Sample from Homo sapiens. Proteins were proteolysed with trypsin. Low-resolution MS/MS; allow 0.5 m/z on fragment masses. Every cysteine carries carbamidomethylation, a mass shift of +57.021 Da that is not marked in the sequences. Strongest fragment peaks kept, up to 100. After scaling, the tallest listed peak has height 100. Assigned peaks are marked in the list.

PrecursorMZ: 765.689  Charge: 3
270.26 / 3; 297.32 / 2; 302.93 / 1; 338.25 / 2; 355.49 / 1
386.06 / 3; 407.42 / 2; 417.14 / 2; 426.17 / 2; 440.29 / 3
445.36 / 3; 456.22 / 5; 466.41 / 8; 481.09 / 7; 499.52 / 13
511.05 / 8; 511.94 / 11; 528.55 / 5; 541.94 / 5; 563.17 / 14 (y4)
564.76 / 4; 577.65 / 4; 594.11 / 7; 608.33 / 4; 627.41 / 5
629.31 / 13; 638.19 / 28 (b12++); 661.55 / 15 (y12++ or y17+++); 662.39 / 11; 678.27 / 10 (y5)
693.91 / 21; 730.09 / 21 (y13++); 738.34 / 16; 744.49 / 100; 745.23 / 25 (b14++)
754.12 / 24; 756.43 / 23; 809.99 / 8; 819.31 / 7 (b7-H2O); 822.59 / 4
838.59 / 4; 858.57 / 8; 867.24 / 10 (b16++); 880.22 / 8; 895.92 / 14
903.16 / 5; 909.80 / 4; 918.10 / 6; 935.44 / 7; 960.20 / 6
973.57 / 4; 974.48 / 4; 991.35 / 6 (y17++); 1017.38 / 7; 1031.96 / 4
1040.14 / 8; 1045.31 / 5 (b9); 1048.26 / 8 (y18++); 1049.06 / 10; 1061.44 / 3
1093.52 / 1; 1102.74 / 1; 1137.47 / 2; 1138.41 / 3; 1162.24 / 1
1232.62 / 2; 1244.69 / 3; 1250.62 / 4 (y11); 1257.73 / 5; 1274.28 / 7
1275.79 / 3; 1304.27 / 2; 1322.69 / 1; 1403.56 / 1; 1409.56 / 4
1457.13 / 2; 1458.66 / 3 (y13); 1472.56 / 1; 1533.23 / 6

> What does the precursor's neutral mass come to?
2294.045 Da, found by subtracting 1.00728 from the m/z and multiplying the difference by 3.

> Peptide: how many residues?
It contains 20 residues.

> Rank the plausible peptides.
AKNEQEHHAGGDSQKDIM[+15.9949]QR
Conf.: 99%

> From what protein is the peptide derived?
N-acetylgalactosaminyltransferase 7 (GALNT7, Q86SF2), residues 91 to 110.

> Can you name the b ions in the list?
b9, b12, b14 and b16.